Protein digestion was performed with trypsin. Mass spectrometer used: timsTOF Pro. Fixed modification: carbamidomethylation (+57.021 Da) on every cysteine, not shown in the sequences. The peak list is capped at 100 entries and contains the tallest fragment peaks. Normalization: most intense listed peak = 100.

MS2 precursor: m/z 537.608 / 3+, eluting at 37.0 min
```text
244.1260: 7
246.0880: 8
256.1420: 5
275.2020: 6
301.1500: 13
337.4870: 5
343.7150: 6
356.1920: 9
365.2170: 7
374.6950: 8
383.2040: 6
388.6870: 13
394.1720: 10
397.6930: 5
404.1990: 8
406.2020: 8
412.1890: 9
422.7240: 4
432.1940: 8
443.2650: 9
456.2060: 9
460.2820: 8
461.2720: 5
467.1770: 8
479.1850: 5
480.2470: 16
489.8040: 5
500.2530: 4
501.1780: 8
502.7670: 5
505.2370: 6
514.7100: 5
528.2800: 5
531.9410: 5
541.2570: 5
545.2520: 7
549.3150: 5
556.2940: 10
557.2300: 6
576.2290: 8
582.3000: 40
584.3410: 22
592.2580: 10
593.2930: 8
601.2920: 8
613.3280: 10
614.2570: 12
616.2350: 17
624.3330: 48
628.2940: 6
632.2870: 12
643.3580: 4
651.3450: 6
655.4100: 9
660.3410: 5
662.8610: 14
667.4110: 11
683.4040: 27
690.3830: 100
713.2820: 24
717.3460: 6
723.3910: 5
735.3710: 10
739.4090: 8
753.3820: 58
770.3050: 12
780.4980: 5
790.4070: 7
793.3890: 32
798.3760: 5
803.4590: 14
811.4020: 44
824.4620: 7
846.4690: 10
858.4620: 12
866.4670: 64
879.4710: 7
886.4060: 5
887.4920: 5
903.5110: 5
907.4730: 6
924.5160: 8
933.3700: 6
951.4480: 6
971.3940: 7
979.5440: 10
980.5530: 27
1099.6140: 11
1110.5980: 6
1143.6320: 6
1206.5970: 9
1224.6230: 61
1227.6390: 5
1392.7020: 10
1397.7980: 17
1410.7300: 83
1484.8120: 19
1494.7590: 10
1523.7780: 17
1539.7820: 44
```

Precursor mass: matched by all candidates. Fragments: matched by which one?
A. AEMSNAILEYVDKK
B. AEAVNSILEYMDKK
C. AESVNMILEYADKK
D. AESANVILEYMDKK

Chosen: C (AESVNMILEYADKK). Matching b and y ions: 2 for A, 2 for B, 9 for C and 2 for D.

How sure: 0.99
Fragment ions:
301.15 → int SVN
432.19 → int SVNM
443.27 → y4-H2O
461.27 → y4
531.94 → p-NH3(3+)
614.26 → b6-H2O
624.33 → y5
735.37 → y6-H2O
753.38 → y6
866.47 → y7
979.54 → y8
1110.60 → y9
1206.60 → y10-H2O
1224.62 → y10
1392.70 → y12-H2O
1410.73 → y12
1539.78 → y13